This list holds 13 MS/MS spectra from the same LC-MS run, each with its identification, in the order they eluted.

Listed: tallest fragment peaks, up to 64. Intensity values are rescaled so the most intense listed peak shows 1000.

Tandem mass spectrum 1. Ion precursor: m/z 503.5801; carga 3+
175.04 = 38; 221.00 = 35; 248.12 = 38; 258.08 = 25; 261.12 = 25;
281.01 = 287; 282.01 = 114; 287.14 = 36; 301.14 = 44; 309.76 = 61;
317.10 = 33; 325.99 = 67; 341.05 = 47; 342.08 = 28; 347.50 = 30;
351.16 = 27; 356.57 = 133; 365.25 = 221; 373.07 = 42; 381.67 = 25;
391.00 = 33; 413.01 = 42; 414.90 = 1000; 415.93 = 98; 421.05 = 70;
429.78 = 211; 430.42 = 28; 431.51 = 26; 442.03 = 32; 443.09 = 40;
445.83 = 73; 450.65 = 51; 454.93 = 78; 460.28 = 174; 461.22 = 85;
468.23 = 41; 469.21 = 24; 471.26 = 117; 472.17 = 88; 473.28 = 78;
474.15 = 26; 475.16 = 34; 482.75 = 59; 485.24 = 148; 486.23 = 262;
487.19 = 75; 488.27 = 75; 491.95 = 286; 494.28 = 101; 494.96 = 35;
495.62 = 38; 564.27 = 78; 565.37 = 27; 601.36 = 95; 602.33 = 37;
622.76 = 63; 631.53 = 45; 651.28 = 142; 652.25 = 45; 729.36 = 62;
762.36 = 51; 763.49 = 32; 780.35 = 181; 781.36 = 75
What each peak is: 248.12 y2+ +TK, 564.27 y5+ +NSD, 651.28 y6+ +S, 780.35 y7+ +E, 258.08 b2+ +TR, 601.36 b5+ +TEL, 729.36 b6+ +Q, 365.25 b6++, 429.78 b7++ +E, 471.26 b4-NH3+, 460.28 a4+, 565.37 y5+ iso1, 602.33 b5+ iso1, 652.25 y6+ iso1, 781.36 y7+ iso1
First choice: TRTELQESNSDTK (secure)
Protein match: DNA-directed RNA polymerase subunit beta' (rpoC, A0A1E7YXM4)
Location: 201-213
Stretches of unproven order: T1-R2, T3-L5, N9-D11, T12-K13

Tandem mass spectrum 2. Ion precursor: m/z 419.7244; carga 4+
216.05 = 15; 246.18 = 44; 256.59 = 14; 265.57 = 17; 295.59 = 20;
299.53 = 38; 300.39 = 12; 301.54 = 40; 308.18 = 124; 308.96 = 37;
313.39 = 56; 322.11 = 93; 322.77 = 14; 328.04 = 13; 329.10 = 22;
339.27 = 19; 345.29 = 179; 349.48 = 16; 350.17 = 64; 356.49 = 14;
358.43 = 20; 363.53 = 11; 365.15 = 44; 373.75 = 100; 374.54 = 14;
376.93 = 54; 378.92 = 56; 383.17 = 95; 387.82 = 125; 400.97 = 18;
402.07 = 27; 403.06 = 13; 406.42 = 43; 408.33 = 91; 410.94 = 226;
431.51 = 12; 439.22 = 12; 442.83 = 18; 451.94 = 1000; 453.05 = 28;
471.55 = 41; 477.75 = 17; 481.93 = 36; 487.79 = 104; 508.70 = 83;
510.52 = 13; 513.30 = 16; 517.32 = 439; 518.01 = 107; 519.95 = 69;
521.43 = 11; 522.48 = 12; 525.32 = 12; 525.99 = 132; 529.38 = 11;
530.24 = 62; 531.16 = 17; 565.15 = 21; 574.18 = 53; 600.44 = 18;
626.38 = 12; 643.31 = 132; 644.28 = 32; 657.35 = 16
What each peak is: 246.18 y2+ +VK, 408.33 y7++, 451.94 y8++ +S, 517.32 y9++ +M, 345.29 y9+++, 487.79 y13+++, 525.99 y14+++ +N, 530.24 b5+, 643.31 b6+ +L, 322.11 b6++, 387.82 b7++ +M, 383.17 b4-H2O+ or y10+++, 531.16 b5+ iso1, 644.28 b6+ iso1
First choice: TNKGELMSSKPQEVK (secure)
Stretches of unproven order: K3-E5, S9-E13, V14-K15

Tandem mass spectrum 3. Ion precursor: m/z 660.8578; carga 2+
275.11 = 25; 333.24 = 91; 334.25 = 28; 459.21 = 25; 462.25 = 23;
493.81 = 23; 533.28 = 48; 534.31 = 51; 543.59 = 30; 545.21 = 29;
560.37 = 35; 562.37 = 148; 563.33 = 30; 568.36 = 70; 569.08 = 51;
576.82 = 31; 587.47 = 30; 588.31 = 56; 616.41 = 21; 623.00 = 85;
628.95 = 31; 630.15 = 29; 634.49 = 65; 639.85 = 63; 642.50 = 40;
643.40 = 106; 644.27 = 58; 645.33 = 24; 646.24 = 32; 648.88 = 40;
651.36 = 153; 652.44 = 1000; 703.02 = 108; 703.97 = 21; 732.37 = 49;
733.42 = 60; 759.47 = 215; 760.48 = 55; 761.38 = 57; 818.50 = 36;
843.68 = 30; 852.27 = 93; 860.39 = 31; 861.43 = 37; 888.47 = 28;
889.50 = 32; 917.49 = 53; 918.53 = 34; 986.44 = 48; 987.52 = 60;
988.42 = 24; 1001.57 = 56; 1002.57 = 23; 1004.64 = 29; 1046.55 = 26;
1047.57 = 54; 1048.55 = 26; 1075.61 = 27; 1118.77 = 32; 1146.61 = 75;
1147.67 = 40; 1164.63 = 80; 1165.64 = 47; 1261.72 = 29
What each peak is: 560.37 y6+, 759.47 y8+ +AQ, 888.47 y9+ +E, 1001.57 y10+ +L, 1164.63 y11+ +Y, 562.37 b4+, 761.38 b6+ +AQ, 818.50 b7+ +G, 917.49 b8+ +V, 1004.64 b9+ +S, 1075.61 b10+ +A, 545.21 b4-NH3+, 616.41 b5-NH3+, 986.44 b9-H2O+, 987.52 b9-NH3+, 534.31 a4+, 733.42 a6+, 889.50 a8+, 1047.57 a10+, 651.36 precursor-H2O++, 563.33 b4+ iso1, 760.48 y8+ iso1, 918.53 b8+ iso1, 988.42 b9-NH3+ iso1, 1002.57 y10+ iso1, 1165.64 y11+ iso1
First choice: RYLEAQGVSAAR (secure)
Protein match: Peptidoglycan-associated lipoprotein (pal, A0A1E7YUL5)
Location: 144-155
Stretches of unproven order: A5-Q6, A11-R12

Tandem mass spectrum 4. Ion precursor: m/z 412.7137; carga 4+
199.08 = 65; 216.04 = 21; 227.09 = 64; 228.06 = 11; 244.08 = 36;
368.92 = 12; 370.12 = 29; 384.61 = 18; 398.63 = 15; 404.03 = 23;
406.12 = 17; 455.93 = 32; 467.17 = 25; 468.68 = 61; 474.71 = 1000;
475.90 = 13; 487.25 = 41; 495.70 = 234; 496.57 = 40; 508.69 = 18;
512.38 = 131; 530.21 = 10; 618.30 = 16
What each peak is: 474.71 y13+++, 512.38 y14+++ +L, 227.09 b2+ +LL, 199.08 a2+
First choice: LLGEMGHPVSHSEVR (probable)
Protein match: Large ribosomal subunit protein bL9 (rplI, A0A1E7YY28)
Location: 101-115
Stretches of unproven order: G3-R15

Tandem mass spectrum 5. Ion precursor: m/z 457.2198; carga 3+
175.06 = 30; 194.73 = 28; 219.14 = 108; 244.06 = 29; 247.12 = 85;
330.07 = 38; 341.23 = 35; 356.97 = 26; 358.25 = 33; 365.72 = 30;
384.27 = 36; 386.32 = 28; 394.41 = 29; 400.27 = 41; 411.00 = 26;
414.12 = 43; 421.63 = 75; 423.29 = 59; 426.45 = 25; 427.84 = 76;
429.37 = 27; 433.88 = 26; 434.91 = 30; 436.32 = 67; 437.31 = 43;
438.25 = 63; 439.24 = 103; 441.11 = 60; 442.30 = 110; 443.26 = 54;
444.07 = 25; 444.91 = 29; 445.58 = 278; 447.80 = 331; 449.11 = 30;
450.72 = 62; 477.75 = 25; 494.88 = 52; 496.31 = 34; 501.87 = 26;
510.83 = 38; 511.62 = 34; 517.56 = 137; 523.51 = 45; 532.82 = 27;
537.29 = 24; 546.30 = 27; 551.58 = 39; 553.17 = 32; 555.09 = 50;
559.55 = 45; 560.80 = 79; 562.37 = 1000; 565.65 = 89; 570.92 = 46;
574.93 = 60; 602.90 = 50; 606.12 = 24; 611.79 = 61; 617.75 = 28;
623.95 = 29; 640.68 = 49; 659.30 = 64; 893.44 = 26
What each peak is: 244.06 y2+ +PK, 496.31 y4+ +DH, 659.30 y5+ +Y, 893.44 y7+ +YA, 562.37 y9++ +TE, 247.12 b2+ +FV, 219.14 a2+
First choice: FVTEYAYDHPK (secure)
Protein match: GTP cyclohydrolase FolE2 (folE2, A0A1E7Z0W6)
Location: 209-219
Stretches of unproven order: F1-V2, T3-E4, Y5-A6, D8-H9, P10-K11

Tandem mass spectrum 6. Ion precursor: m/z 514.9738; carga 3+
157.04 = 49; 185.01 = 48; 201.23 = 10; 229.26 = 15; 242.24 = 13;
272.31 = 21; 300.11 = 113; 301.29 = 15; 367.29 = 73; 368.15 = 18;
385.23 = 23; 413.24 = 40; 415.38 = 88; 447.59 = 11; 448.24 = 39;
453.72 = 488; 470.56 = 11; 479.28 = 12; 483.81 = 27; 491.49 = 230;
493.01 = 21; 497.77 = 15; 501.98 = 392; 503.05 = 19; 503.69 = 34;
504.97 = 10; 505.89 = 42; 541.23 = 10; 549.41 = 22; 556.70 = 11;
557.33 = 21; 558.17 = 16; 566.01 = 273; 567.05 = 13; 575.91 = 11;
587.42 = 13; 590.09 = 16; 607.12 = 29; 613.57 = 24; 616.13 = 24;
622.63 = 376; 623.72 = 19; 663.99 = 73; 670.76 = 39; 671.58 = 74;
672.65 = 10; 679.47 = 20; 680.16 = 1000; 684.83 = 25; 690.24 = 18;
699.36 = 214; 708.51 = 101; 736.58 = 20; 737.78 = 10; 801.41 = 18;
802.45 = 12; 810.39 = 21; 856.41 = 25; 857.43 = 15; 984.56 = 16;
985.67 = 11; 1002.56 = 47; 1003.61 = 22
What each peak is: 367.29 y6++, 1002.56 y9+ +PGD, 501.98 y9++, 566.01 y10++ +K, 622.63 y11++ +L, 415.38 y11+++, 680.16 y12++ +D, 736.58 y13++ +L, 491.49 y13+++, 185.01 b2+ +AL, 300.11 b3+ +D, 413.24 b4+ +L, 810.39 b8+, 483.81 b9++ +R, 699.36 b13++, 157.04 a2+, 385.23 a4+, 453.72 y8++ or y12+++, 1003.61 y9+ iso1
First choice: ALDLKPGDRVLFAK (secure)
Protein match: Co-chaperonin GroES (groES, A0A1E7YR33)
Location: 56-69
Stretches of unproven order: P6-D8, V10-A13

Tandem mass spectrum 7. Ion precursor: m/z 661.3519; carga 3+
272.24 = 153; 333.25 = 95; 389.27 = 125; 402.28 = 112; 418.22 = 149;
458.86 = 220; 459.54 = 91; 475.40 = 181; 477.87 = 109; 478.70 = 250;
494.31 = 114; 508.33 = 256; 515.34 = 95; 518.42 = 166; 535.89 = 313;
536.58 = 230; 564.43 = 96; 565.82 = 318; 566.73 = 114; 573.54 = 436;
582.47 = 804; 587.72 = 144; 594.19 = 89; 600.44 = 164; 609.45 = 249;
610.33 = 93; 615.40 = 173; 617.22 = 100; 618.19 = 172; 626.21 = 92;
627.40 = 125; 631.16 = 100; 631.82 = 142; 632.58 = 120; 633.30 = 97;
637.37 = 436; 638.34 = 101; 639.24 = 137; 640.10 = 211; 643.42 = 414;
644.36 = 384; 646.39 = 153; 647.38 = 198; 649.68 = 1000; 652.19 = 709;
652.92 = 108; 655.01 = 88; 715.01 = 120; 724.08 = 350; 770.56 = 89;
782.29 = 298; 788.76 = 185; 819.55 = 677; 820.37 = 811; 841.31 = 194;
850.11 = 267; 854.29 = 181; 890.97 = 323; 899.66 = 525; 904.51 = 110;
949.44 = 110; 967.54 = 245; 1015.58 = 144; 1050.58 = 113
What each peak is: 389.27 y3+ +LTR, 637.37 y5+ +TF, 967.54 y8+ +DSQ, 582.47 y10++ +PV, 850.11 y14++, 899.66 y15++ +V, 819.55 b7+, 458.86 b8++ +P, 1015.58 b9+ +V, 508.33 b9++, 565.82 b10++ +D, 609.45 b11++ +S, 724.08 b13++ +QT, 854.29 b15++ +FL, 904.51 b16++ +T, 638.34 y5+ iso1
First choice: ALVSRYEPVDSQTFLTR (secure)
Protein match: Ribonuclease E (rne, A0A1E7YPE7)
Location: 570-586
Stretches of unproven order: A1-L2, S4-E7

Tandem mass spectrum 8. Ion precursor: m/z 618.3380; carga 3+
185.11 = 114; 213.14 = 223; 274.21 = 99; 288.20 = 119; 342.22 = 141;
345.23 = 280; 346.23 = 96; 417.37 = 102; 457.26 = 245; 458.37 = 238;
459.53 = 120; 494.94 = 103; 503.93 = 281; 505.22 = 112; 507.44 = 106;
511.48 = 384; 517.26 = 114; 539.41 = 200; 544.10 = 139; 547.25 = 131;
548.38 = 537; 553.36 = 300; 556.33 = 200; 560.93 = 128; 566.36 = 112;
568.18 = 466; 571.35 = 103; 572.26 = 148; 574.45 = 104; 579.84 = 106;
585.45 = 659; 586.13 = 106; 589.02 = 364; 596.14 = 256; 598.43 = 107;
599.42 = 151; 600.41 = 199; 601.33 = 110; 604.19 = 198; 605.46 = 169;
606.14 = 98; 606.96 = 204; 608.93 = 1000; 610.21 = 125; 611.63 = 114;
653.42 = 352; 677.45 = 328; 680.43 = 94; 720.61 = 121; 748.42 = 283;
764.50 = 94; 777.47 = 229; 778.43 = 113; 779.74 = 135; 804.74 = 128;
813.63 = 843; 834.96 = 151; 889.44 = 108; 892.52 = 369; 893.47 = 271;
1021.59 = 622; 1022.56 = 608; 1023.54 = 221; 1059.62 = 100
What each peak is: 288.20 y2+ +IR, 548.38 y4+ +PY, 677.45 y5+ +E, 748.42 y6+ +A, 813.63 y14++, 585.45 y15+++ +Q, 503.93 b9++, 589.02 b11++ +VA, 653.42 b12++ +E, 494.94 b9-H2O++
First choice: VQSALHIEQVAEPYIR (probable)
Protein match: Uridylate kinase (pyrH, A0A1E7Z0Q3)
Location: 102-117
Stretches of unproven order: S3-Q9, P13-Y14, I15-R16

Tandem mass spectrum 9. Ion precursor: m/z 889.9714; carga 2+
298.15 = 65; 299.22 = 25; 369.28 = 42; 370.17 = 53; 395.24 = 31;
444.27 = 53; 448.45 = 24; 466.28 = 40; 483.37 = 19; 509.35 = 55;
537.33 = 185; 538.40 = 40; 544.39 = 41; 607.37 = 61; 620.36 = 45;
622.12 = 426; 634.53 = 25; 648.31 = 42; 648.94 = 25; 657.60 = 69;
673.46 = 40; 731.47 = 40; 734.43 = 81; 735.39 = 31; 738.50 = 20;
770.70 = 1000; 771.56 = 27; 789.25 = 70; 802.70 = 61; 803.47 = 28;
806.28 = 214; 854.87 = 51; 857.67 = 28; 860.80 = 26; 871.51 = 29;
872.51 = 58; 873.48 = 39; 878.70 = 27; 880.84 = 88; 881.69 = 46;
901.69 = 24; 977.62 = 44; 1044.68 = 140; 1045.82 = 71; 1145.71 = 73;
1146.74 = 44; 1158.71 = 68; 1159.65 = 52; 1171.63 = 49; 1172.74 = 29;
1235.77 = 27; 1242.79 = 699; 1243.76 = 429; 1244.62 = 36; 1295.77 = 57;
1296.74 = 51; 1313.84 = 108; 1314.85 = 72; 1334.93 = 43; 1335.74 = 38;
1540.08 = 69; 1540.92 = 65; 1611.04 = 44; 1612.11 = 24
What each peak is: 544.39 y5+, 673.46 y6+ +E, 901.69 y8+ +VE, 1145.71 y10+ +PF, 1242.79 y11+ +P, 622.12 y11++, 1313.84 y12+ +A, 657.60 y12++, 770.70 y14++ +PE, 1611.04 y15+ +A, 806.28 y15++, 466.28 b5+, 537.33 b6+ +A, 634.53 b7+ +P, 731.47 b8+ +P, 977.62 b10+ +FV, 1235.77 b12+ +EE, 1295.77 y12-H2O+, 448.45 b5-H2O+, 509.35 a6+, 880.84 precursor-H2O++, 538.40 b6+ iso1, 1146.74 y10+ iso1, 1243.76 y11+ iso1, 1314.85 y12+ iso1, 1612.11 y15+ iso1
First choice: APAPEAPPFVEEGQLVK (secure)
Stretches of unproven order: A1-P2, P4-E5, G13-K17

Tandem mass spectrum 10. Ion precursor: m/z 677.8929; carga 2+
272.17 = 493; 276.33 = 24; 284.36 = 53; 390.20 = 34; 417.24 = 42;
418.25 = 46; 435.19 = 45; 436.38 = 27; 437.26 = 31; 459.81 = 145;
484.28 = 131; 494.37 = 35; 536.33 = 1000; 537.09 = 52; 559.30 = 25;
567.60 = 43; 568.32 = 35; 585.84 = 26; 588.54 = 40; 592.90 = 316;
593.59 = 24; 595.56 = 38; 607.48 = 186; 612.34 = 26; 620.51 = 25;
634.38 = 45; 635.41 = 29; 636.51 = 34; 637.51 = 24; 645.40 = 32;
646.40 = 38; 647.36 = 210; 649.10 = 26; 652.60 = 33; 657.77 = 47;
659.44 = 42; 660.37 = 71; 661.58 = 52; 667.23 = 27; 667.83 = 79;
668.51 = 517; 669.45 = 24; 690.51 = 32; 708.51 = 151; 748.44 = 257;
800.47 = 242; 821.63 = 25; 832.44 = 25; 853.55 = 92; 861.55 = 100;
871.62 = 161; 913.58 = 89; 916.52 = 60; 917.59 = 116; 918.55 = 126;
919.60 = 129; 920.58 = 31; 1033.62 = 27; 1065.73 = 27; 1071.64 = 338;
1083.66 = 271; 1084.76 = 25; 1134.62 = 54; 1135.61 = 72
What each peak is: 272.17 y2+ +PR, 484.28 y4+ +PD, 647.36 y5+ +Y, 748.44 y6+ +T, 861.55 y7+ +L, 1071.64 y9+ +PI, 536.33 y9++, 592.90 y10++ +L, 284.36 b3+ +AVL, 494.37 b5+ +PI, 607.48 b6+ +L, 708.51 b7+ +T, 871.62 b8+ +Y, 1083.66 b10+ +PD, 690.51 b7-H2O+, 853.55 b8-H2O+, 1065.73 b10-H2O+, 668.51 precursor-H2O++, 1084.76 b10+ iso1
First choice: AVLPILTYPDPR (secure)
Protein match: Peptide deformylase (def, A0A1E7YZR1)
Location: 2-13
Stretches of unproven order: A1-V2, P4-I5, P9-D10, P11-R12

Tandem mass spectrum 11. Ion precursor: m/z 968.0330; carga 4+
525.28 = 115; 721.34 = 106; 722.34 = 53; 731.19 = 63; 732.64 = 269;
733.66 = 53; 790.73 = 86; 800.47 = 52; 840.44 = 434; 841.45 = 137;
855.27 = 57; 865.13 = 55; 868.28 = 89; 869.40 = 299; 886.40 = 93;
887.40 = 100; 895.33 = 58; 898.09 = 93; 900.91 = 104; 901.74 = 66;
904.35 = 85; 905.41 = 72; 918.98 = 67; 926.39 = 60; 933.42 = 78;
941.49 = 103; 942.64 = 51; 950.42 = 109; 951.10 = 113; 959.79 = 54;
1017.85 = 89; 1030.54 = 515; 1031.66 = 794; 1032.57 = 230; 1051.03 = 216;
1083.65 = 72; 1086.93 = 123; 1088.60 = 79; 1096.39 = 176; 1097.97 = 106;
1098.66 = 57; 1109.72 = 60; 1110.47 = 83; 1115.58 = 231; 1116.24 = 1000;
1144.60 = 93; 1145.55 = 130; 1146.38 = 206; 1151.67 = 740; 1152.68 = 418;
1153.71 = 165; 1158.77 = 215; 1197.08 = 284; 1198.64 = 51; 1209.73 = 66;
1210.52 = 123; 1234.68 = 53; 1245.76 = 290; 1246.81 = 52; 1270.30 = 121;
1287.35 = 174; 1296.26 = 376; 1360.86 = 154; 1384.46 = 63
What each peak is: 840.44 y8+, 941.49 y9+ +T, 1151.67 y11+ +PL, 790.73 y15++, 1017.85 y19++, 1384.46 y25++, 525.28 b5+, 721.34 b7+ +PV, 1031.66 b19++, 1096.39 b20++ +E, 1209.73 b22++ +VQ, 1145.55 b21++ or b32+++, 1158.77 y21-H2O++ or y32+++, 722.34 b7+ iso1, 841.45 y8+ iso1, 942.64 y9+ iso1, 1152.68 y11+ iso1
First choice: APIDKPVGPVQTQFGYHIIEVQATKPLTPPPLSAMK (probable)
Stretches of unproven order: A1-K5, P6-V7, G8-Q11, T12-H17, A23-K25, P26-L27, P29-K36

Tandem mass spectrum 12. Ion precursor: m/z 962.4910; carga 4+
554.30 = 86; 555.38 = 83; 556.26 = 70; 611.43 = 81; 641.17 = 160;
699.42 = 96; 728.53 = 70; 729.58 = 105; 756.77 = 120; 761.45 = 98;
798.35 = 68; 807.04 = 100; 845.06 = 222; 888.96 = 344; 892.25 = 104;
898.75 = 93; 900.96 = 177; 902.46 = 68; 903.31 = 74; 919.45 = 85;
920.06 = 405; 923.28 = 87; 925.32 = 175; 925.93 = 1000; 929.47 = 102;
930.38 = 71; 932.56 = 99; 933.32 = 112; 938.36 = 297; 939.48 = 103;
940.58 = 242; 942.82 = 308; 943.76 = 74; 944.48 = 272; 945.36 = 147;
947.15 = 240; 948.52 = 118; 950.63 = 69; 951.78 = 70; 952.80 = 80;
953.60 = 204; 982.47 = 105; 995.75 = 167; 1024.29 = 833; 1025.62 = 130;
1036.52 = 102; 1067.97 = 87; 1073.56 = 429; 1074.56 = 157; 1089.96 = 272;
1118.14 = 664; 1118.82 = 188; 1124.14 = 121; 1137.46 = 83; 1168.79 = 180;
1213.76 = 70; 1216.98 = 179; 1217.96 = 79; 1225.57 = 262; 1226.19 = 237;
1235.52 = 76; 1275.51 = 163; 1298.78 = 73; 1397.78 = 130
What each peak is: 944.48 y9+, 888.96 y18++, 938.36 y19++ +V, 995.75 y20++ +D, 1024.29 y21++ +G, 1089.96 y22++ +M, 1118.14 y23++ +G, 1168.79 y24++ +T, 1225.57 y25++ +N, 1275.51 y26++ +V, 925.93 y29+++ +PGA, 1073.56 b10+, 1298.78 b13+ +PGA, 1397.78 b14+ +V, 699.42 b14++, 807.04 b16++ +NT, 900.96 b18++ +GM, 1036.52 b21++ +GDV, 1025.62 y10-H2O+ or y32+++, 945.36 y9+ iso1, 1074.56 b10+ iso1
First choice: TGSVDWKGEIPGAVNTGMGDVSPAVAHGIVVMDAVANPK (probable)
Protein match: TetH (tetH, A4ZV25)
Location: 318-356
Stretches of unproven order: T1-I10, P11-A13, S22-V30, V31-K39

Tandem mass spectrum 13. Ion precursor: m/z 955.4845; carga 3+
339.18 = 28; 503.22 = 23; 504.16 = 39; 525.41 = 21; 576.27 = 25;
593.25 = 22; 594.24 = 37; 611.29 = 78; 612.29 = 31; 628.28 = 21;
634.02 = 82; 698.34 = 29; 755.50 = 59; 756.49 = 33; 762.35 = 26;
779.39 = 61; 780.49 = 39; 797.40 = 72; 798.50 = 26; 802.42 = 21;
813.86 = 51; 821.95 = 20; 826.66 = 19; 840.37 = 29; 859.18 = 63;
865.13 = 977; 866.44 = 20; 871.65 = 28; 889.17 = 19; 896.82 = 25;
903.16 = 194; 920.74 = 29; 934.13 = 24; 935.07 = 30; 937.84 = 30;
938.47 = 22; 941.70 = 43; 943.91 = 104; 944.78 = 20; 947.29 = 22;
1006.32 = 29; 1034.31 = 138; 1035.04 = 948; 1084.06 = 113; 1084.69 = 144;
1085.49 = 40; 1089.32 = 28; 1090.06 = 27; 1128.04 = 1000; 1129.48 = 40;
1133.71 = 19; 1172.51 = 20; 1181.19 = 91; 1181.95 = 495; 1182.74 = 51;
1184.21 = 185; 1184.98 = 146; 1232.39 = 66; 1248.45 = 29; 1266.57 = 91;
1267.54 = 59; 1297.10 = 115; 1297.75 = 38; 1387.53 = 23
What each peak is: 628.28 y6+, 1266.57 y12+, 634.02 y12++, 1034.31 y19++, 1084.06 y20++ +V, 1128.04 y21++ +S, 1184.21 y22++ +I, 1297.10 y24++ +PQ, 865.13 y24+++, 903.16 y25+++ +N, 797.40 b8+, 593.25 b6-H2O+, 594.24 b6-NH3+, 779.39 b8-H2O+, 780.49 b8-H2O+ iso1, 798.50 b8+ iso1, 1267.54 y12+ iso1
First choice: ASNPQISVPMVDIFVPYPGHSPGEVAR (probable)
Protein match: Acriflavin resistance protein (BAE27_11760, A0A1E7YKP8)
Location: 55-81
Stretches of unproven order: A1-S2, P4-Q5, P9-V15, P16-S21, P22-R27

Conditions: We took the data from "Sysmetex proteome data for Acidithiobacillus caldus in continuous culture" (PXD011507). The specimen is from Acidithiobacillus caldus. Reference proteome of the acidophilic sulfur-oxidising bacterium Acidithiobacillus caldus grown axenically in continuous culture, part of a biomining project studying planktonic and biofilm cells of single and mixed acidophile cultures on chalcopyrite. The sample: strain: DSM 8584; genome: GCF_000175575.2; setting: axenic continuous culture, 38 °C; medium: Mackintosh basal salt medium with 5 mM potassium tetrathionate, pH 2.0. Proteins were subjected to digestion with trypsin. Fragmentation: CID; instrument: LTQ Orbitrap Elite. Low-resolution MS/MS; allow 0.5 m/z on fragment masses.